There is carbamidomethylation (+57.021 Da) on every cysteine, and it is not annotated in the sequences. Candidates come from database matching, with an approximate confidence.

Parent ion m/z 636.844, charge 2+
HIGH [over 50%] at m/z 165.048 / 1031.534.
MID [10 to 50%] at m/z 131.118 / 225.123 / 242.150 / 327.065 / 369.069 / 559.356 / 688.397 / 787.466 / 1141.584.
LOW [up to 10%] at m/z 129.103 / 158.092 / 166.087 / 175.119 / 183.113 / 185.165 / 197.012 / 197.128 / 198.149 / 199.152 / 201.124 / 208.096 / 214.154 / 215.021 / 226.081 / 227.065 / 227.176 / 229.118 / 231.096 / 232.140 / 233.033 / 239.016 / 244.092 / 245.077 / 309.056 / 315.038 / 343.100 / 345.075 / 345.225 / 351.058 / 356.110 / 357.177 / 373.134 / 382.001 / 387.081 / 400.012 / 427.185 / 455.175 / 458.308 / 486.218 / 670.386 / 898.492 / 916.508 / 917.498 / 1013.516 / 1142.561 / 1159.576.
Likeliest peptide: IQDEVETLIGR
Confidence in the match: almost certain, 99%
Other possibilities: none close
Molecular formula: C54H93N15O20
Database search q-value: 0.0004
Precursor neutral mass: 1271.673 Da
Stretches of unproven order: I1-Q2
Identified fragments: 158.092 = y1-NH3+, 175.119 = y1+, 201.124 = EV-CO internal, 214.154 = a2+, 225.123 = b2-NH3+, 227.065 = DE-H2O internal, 227.176 = LI internal, 229.118 = EV internal, 231.096 = ET internal, 232.140 = y2+, 242.150 = b2+, 244.092 = QD internal, 245.077 = DE internal, 345.225 = y3+, 357.177 = b3+, 373.134 = QDE internal, 458.308 = y4+, 486.218 = b4+, 559.356 = y5+, 670.386 = y6-H2O+, 688.397 = y6+, 787.466 = y7+, 898.492 = y8-H2O+, 916.508 = y8+, 1013.516 = y9-H2O+, 1031.534 = y9+, 1141.584 = y10-H2O+, 1142.561 = y10-NH3+

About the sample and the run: The enzyme used for digestion was trypsin. The data come from Q Exactive. Fragment m/z values are singly charged equivalents where a charge could be assigned, and as recorded otherwise.